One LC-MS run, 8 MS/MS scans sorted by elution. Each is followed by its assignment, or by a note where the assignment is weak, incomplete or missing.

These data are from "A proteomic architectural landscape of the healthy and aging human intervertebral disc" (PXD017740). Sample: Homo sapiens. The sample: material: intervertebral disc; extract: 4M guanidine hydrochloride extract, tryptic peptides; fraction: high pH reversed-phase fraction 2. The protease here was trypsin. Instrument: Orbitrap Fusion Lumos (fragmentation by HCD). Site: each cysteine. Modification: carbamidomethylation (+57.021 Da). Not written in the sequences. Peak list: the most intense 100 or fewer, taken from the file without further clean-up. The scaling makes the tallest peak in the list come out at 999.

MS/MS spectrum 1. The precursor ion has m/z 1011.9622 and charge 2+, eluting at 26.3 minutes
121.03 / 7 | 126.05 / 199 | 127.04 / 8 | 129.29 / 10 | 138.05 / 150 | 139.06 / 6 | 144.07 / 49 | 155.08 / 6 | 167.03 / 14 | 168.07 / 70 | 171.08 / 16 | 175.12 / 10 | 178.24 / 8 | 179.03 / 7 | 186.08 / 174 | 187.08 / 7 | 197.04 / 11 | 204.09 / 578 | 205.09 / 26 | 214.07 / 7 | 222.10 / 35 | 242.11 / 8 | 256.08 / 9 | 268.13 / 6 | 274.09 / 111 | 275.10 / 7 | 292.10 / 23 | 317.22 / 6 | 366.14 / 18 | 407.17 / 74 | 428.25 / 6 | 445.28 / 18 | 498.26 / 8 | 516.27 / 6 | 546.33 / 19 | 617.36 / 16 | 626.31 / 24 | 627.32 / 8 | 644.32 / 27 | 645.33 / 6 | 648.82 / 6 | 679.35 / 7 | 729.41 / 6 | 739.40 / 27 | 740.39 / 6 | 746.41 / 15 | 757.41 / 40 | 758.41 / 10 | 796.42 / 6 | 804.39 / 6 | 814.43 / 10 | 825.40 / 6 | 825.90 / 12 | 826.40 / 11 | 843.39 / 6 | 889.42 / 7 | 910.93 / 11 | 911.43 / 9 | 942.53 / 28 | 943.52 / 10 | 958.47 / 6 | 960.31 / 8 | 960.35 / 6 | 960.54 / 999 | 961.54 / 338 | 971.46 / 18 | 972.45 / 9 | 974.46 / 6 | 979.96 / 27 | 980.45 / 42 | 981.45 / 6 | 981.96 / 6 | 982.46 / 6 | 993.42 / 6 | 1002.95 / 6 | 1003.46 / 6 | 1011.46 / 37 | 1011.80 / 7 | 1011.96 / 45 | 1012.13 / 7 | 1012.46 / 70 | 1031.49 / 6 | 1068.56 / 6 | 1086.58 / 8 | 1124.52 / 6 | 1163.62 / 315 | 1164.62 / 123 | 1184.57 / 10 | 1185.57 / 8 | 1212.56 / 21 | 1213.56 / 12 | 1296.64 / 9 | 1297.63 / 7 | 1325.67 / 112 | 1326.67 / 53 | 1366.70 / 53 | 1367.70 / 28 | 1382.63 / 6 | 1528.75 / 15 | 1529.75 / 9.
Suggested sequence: LTEATQLGK, carrying O-linked sugar of composition HexNAc3Hex1NeuAc1 (+1062.386 Da) at an undetermined site
Estimated confidence: probable, 90%
Fragment matches: 138.05 (HexNAc fragment), 139.06 (HexNAc fragment iso1), 144.07 (HexNAc fragment), 168.07 (HexNAc-2H2O), 186.08 (HexNAc-H2O), 187.08 (HexNAc-H2O iso1), 204.09 (HexNAc), 205.09 (HexNAc iso1), 274.09 (NeuAc-H2O), 275.10 (NeuAc-H2O iso1), 292.10 (NeuAc), 366.14 (HexHexNAc), 445.28 (y4), 546.33 (y5), 617.36 (y6), 626.31 (b6-18), 627.32 (b6-18 iso1), 644.32 (b6), 645.33 (b6 iso1), 729.41 (a7), 739.40 (b7-18), 746.41 (y7), 757.41 (b7), 758.41 (b7 iso1), 960.54 (Y0), 961.54 (Y0 iso1), 1163.62 (Y1), 1164.62 (Y1 iso1)

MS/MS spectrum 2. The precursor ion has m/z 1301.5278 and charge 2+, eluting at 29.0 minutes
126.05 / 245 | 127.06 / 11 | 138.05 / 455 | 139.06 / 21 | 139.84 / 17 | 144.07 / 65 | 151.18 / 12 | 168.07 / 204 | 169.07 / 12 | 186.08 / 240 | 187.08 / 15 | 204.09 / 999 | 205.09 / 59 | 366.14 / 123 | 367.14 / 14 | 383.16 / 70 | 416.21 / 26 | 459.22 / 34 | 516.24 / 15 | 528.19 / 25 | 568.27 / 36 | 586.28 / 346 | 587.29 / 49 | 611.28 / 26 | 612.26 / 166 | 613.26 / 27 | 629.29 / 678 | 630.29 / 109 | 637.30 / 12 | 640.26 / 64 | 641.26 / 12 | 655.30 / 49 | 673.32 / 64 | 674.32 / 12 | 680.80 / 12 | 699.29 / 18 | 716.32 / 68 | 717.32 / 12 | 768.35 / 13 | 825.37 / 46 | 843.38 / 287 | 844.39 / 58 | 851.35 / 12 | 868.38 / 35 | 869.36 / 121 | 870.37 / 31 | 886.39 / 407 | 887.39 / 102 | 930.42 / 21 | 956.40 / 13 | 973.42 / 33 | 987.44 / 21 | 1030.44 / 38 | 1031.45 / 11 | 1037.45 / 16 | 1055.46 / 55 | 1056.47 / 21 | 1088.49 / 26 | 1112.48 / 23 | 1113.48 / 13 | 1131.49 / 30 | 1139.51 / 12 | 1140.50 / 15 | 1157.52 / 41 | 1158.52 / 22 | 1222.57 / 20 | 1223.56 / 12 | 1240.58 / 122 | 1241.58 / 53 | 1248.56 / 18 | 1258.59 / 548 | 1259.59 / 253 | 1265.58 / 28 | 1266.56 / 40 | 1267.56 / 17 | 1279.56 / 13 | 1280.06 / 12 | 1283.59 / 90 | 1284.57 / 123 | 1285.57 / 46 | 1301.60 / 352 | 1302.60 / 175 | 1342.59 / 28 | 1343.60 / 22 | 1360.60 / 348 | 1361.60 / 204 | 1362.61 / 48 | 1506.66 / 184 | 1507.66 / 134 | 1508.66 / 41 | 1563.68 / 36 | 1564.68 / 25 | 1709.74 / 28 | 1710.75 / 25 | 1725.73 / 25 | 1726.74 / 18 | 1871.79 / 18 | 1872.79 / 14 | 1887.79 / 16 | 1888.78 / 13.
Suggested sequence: TN(HexNAc4Hex3)ASSKHCENR
Estimated confidence: probable, 90%
Fragment matches: 138.05 (HexNAc fragment), 139.06 (HexNAc fragment iso1), 144.07 (HexNAc fragment), 168.07 (HexNAc-2H2O), 169.07 (HexNAc-2H2O iso1), 186.08 (HexNAc-H2O), 187.08 (HexNAc-H2O iso1), 204.09 (HexNAc), 205.09 (HexNAc iso1), 366.14 (HexHexNAc), 367.14 (HexHexNAc iso1), 528.19 (Hex2HexNAc), 825.37 (y6-18), 843.38 (y6), 844.39 (y6 iso1), 868.38 (b8-18), 869.36 (b8-17), 870.37 (b8-17 iso1), 886.39 (b8), 887.39 (b8 iso1), 930.42 (y7), 1088.49 (y9), 1506.66 (Y1), 1507.66 (Y1 iso1), 1508.66 (Y1 iso2), 1709.74 (Y2), 1710.75 (Y2 iso1), 1871.79 (Y3), 1872.79 (Y3 iso1)

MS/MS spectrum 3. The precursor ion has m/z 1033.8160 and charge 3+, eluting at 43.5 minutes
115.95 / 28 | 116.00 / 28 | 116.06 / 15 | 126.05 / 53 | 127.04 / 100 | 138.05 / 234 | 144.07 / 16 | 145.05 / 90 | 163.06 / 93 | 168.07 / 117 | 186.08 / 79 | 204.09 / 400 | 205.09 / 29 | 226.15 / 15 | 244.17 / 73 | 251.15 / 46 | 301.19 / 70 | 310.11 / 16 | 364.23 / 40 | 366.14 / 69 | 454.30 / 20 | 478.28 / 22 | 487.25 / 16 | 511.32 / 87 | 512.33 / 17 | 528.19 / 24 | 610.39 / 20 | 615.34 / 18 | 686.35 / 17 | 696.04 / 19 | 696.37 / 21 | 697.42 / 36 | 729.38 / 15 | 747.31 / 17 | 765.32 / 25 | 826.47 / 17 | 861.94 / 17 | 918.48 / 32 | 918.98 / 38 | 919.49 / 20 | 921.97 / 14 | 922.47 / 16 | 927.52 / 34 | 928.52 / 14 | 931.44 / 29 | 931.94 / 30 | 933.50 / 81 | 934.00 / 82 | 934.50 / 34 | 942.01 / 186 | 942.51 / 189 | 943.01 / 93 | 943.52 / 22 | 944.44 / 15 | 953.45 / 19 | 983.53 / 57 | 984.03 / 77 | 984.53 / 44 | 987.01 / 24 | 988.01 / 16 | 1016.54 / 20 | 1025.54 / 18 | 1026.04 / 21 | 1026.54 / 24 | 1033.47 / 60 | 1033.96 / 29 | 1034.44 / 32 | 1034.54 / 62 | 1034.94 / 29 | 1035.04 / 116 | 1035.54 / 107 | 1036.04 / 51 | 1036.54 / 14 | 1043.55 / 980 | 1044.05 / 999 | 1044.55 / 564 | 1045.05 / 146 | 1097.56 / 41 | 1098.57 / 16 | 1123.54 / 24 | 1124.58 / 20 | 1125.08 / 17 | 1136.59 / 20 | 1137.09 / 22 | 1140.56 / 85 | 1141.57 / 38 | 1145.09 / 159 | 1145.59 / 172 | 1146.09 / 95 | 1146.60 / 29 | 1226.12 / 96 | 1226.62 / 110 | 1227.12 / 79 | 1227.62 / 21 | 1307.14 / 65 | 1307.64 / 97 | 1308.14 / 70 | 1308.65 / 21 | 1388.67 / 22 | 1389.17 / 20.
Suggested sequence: LHINHNN(HexNAc2Hex5)LTESVGPLPK
Estimated confidence: probable, 90%
Fragment matches: 138.05 (HexNAc fragment), 144.07 (HexNAc fragment), 168.07 (HexNAc-2H2O), 186.08 (HexNAc-H2O), 204.09 (HexNAc), 205.09 (HexNAc iso1), 226.15 (y2-18), 244.17 (y2), 251.15 (b2), 364.23 (b3), 366.14 (HexHexNAc), 454.30 (y4), 478.28 (b4), 511.32 (y5), 512.33 (y5 iso1), 528.19 (Hex2HexNAc), 610.39 (y6), 615.34 (b5), 696.04 (Y1^3), 696.37 (Y1^3 iso1), 697.42 (y7), 729.38 (b6), 826.47 (y8), 927.52 (y9), 928.52 (y9 iso1), 942.01 (Y0^2), 942.51 (Y0^2 iso1), 943.01 (Y0^2 iso2), 943.52 (Y0^2 iso3), 1043.55 (Y1^2), 1044.05 (Y1^2 iso1), 1044.55 (Y1^2 iso2), 1045.05 (Y1^2 iso3), 1145.09 (Y2^2), 1145.59 (Y2^2 iso1), 1146.09 (Y2^2 iso2), 1146.60 (Y2^2 iso3), 1226.12 (Y3^2), 1226.62 (Y3^2 iso1), 1227.12 (Y3^2 iso2), 1227.62 (Y3^2 iso3), 1307.14 (Y4^2), 1307.64 (Y4^2 iso1), 1308.14 (Y4^2 iso2), 1308.65 (Y4^2 iso3)

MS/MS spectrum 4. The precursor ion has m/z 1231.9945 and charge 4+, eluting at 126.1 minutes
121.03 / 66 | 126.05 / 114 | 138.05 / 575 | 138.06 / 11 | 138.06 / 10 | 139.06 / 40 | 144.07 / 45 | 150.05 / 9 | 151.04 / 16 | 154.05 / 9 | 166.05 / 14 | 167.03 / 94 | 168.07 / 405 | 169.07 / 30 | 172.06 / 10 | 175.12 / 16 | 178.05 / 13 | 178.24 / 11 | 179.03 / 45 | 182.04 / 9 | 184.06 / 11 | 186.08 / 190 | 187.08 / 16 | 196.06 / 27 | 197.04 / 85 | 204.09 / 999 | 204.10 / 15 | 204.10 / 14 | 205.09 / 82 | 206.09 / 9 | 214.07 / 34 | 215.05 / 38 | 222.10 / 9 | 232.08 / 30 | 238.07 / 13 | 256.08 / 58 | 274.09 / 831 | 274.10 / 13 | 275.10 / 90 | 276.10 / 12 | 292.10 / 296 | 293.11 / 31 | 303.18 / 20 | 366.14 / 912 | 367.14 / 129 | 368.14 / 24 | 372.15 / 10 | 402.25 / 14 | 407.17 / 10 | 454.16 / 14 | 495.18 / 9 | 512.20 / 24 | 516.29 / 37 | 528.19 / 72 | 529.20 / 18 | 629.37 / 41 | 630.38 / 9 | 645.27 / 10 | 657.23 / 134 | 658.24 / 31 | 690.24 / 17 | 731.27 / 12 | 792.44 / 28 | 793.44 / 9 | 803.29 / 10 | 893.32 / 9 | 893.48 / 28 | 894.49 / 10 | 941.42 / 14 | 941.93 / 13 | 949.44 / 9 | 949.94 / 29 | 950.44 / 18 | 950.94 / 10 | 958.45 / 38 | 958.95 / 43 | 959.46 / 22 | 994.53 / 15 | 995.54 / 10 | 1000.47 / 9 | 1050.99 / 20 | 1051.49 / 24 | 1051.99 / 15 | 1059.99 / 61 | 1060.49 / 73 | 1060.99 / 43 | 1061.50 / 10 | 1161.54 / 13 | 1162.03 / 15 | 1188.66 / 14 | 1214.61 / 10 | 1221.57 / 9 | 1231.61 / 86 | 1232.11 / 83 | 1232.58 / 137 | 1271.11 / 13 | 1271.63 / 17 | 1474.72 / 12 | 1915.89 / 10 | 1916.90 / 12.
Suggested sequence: QDQCIYN(HexNAc5Hex6Fuc1NeuAc3)TTYLNVQR as its M+2 isotope
Estimated confidence: probable, 90%
Fragment matches: 138.05 (HexNAc fragment), 139.06 (HexNAc fragment iso1), 144.07 (HexNAc fragment), 168.07 (HexNAc-2H2O), 169.07 (HexNAc-2H2O iso1), 175.12 (y1), 186.08 (HexNAc-H2O), 187.08 (HexNAc-H2O iso1), 204.09 (HexNAc), 205.09 (HexNAc iso1), 206.09 (HexNAc iso2), 274.09 (NeuAc-H2O), 275.10 (NeuAc-H2O iso1), 276.10 (NeuAc-H2O iso2), 292.10 (NeuAc), 293.11 (NeuAc iso1), 303.18 (y2), 366.14 (HexHexNAc), 367.14 (HexHexNAc iso1), 368.14 (HexHexNAc iso2), 372.15 (b3), 402.25 (y3), 512.20 (HexHexNAcFuc), 516.29 (y4), 528.19 (Hex2HexNAc), 529.20 (Hex2HexNAc iso1), 629.37 (y5), 630.38 (y5 iso1), 657.23 (HexHexNAcNeuAc), 658.24 (HexHexNAcNeuAc iso1), 792.44 (y6), 793.44 (y6 iso1), 893.48 (y7), 894.49 (y7 iso1), 958.45 (Y0^2), 958.95 (Y0^2 iso1), 959.46 (Y0^2 iso2), 994.53 (y8), 995.54 (y8 iso1), 1059.99 (Y1^2), 1060.49 (Y1^2 iso1), 1060.99 (Y1^2 iso2), 1061.50 (Y1^2 iso3), 1161.54 (Y2^2), 1162.03 (Y2^2 iso1), 1271.63 (y10), 1915.89 (Y0), 1916.90 (Y0 iso1)

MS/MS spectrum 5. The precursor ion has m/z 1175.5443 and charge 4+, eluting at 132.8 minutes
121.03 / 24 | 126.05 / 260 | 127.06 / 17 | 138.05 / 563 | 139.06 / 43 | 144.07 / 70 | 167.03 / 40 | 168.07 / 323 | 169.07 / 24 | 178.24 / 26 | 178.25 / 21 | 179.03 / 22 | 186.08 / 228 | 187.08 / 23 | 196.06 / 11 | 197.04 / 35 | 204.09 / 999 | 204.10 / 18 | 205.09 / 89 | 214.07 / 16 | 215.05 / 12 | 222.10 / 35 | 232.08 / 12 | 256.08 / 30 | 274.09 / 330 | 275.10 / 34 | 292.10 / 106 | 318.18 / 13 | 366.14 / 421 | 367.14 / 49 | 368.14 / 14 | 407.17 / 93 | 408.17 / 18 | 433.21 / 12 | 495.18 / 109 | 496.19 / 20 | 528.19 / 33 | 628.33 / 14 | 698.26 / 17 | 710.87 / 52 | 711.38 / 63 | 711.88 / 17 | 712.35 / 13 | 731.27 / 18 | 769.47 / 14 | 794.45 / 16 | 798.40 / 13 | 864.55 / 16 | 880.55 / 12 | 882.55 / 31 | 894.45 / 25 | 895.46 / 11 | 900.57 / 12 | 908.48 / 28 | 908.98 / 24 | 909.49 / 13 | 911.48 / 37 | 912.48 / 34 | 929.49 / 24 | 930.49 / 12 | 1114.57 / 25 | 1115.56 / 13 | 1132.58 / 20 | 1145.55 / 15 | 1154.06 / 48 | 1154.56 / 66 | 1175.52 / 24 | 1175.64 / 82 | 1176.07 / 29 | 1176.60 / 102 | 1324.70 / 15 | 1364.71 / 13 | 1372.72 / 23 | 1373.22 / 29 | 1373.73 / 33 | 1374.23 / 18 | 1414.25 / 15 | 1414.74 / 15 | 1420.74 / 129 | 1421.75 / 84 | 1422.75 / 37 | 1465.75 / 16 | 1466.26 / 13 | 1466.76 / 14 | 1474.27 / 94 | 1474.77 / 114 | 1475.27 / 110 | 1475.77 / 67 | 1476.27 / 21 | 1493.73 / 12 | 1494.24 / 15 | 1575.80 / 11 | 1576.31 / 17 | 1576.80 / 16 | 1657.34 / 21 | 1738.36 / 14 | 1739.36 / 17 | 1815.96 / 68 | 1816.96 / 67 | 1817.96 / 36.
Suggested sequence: IADTN(HexNAc5Hex4NeuAc1)ITSIPQGLPPSLTELHLDGNK
Estimated confidence: probable, 90%
Fragment matches: 138.05 (HexNAc fragment), 139.06 (HexNAc fragment iso1), 144.07 (HexNAc fragment), 168.07 (HexNAc-2H2O), 169.07 (HexNAc-2H2O iso1), 186.08 (HexNAc-H2O), 187.08 (HexNAc-H2O iso1), 204.09 (HexNAc), 205.09 (HexNAc iso1), 274.09 (NeuAc-H2O), 275.10 (NeuAc-H2O iso1), 292.10 (NeuAc), 318.18 (y3), 366.14 (HexHexNAc), 367.14 (HexHexNAc iso1), 368.14 (HexHexNAc iso2), 433.21 (y4), 528.19 (Hex2HexNAc), 628.33 (b6), 710.87 (y13^2), 711.38 (y13^2 iso1), 711.88 (y13^2 iso2), 712.35 (b7-17), 798.40 (b8-18), 908.48 (y17^2), 908.98 (y17^2 iso1), 909.49 (y17^2 iso2), 911.48 (b9-18), 929.49 (b9), 930.49 (b9 iso1), 1324.70 (b13), 1372.72 (Y0^2), 1373.22 (Y0^2 iso1), 1373.73 (Y0^2 iso2), 1374.23 (Y0^2 iso3), 1420.74 (y13), 1421.75 (y13 iso1), 1422.75 (y13 iso2), 1474.27 (Y1^2), 1474.77 (Y1^2 iso1), 1475.27 (Y1^2 iso2), 1475.77 (Y1^2 iso3), 1575.80 (Y2^2), 1576.31 (Y2^2 iso1), 1576.80 (Y2^2 iso2), 1815.96 (y17), 1816.96 (y17 iso1), 1817.96 (y17 iso2)

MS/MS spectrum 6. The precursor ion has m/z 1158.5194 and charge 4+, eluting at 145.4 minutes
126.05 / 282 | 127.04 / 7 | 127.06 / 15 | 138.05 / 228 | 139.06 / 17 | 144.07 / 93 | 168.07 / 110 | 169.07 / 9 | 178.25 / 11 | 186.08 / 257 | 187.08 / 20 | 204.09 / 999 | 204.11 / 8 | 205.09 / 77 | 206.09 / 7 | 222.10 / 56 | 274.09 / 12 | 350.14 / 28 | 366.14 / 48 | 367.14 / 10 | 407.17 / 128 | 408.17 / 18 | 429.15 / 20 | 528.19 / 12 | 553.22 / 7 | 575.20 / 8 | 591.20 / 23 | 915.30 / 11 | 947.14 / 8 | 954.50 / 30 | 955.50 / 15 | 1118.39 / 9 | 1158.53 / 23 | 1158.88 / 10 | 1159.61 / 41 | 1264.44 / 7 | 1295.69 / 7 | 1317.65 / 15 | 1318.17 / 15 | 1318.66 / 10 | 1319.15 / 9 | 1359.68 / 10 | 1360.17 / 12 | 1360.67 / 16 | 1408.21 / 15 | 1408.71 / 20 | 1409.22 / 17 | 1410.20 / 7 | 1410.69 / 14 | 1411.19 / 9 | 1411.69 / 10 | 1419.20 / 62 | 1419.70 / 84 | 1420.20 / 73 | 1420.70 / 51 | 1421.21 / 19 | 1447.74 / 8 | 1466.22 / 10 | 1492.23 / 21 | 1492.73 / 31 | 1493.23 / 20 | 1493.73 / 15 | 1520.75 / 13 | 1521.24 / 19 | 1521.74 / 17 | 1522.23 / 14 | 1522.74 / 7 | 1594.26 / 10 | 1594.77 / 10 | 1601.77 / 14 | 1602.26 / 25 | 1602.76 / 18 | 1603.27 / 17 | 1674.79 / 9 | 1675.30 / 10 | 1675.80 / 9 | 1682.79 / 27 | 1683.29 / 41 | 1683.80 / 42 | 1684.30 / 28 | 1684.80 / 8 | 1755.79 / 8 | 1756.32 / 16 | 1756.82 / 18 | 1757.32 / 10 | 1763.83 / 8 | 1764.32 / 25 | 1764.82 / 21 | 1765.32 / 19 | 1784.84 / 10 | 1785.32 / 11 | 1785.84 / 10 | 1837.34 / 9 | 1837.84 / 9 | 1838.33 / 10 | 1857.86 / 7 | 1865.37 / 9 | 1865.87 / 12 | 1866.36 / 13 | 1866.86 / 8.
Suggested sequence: no confident match

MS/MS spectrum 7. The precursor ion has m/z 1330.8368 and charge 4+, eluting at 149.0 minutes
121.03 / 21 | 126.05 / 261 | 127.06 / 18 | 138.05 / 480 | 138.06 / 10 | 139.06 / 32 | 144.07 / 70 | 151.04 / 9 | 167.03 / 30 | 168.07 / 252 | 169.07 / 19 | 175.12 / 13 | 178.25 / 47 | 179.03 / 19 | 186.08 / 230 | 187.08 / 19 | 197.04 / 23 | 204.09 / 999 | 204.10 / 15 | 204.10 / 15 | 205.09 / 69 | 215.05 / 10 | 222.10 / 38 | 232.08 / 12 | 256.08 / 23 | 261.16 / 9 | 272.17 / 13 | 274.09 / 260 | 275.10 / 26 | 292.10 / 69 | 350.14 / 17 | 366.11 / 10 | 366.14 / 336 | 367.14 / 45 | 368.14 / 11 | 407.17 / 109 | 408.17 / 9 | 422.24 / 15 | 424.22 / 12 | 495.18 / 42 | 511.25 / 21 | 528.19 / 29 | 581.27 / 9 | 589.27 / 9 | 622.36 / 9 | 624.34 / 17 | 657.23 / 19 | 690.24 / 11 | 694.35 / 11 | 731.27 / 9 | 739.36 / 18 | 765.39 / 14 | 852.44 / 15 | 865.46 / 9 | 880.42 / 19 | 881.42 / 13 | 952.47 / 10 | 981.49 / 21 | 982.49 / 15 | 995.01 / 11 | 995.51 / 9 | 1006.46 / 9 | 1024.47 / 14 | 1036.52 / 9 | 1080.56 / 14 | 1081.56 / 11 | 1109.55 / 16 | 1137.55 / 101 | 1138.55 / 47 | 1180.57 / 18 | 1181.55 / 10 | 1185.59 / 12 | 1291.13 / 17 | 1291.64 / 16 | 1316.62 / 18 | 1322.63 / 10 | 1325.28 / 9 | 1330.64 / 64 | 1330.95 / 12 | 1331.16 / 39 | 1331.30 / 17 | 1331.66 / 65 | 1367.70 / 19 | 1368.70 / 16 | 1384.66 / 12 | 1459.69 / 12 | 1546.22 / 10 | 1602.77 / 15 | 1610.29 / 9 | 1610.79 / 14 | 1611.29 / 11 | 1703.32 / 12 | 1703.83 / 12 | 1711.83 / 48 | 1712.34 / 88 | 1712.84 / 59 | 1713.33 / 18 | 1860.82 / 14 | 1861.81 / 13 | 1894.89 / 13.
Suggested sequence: unknown

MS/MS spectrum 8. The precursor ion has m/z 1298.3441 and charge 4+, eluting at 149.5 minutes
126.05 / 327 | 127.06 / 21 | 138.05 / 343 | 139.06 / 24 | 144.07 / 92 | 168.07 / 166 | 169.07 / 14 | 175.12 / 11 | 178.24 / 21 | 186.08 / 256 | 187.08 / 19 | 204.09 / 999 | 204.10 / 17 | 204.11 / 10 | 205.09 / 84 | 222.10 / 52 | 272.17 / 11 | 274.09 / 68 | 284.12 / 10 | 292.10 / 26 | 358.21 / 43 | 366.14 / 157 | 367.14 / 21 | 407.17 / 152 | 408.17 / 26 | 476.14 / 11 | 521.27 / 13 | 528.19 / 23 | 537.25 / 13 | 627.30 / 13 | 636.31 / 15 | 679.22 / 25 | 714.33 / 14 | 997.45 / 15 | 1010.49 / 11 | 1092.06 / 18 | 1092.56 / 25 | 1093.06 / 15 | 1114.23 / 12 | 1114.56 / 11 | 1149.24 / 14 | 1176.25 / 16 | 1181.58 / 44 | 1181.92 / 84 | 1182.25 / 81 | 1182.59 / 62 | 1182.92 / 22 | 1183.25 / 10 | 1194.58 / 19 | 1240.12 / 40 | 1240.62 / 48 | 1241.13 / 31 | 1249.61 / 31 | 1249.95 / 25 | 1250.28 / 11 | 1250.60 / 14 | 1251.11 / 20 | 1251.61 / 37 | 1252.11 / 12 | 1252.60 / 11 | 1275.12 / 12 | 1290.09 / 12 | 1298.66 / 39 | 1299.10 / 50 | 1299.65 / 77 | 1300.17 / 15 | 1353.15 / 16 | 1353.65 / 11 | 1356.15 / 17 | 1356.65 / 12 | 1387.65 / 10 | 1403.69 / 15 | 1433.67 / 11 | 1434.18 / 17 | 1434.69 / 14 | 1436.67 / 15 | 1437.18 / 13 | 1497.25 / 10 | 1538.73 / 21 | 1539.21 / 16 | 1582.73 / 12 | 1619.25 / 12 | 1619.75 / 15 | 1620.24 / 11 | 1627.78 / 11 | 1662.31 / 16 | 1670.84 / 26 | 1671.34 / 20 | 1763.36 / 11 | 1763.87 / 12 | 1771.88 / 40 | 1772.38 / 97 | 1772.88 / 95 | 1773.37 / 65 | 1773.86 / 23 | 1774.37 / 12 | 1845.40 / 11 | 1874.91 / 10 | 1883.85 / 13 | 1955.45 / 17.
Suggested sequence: unidentified